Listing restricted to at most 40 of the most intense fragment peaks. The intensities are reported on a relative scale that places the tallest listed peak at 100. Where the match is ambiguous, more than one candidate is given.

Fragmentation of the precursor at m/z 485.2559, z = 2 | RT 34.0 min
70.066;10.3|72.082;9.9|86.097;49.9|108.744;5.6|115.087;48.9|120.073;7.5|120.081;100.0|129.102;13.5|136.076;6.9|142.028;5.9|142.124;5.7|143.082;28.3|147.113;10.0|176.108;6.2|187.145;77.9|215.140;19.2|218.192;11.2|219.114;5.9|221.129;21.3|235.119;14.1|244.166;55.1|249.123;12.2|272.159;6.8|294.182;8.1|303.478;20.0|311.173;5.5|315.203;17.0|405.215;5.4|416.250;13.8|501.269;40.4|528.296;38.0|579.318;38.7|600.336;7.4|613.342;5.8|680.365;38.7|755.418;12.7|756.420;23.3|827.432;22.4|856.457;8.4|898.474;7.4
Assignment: AAFTYTAPK
Assignment confidence: high
Modifications: none | Calculated monoisotopic mass: 968.4967 Da | Precursor error: +0.5 ppm | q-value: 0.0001 | Protein match: Methionine--tRNA ligase, cytoplasmic (MetRS, A1ZBE9) | Position in protein: 231-239 | Order not shown by the fragments: none
Peak labels:
| m/z | ion |
|---|---|
| 70.066 | immonium P |
| 115.087 | a2 |
| 120.081 | immonium F |
| 129.102 | y1-H2O |
| 136.076 | immonium Y |
| 143.082 | b2 |
| 147.113 | y1 |
| 219.114 | int AF |
| 221.129 | int FT-CO |
| 244.166 | y2 |
| 249.123 | int FT |
| 315.203 | y3 |
| 405.215 | y7-H2O^2 |
| 416.250 | y4 |
| 579.318 | y5 |
| 680.365 | y6 |
| 827.432 | y7 |
| 898.474 | y8 |

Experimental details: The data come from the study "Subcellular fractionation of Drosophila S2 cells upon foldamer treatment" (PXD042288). Sample source (organism): Drosophila melanogaster. Sample conditions: material: cultured cells; medium: Schneider's Drosophila medium; time: 48 h. Proteins were subjected to digestion with trypsin. Instrument: Q Exactive HF (fragmentation by HCD).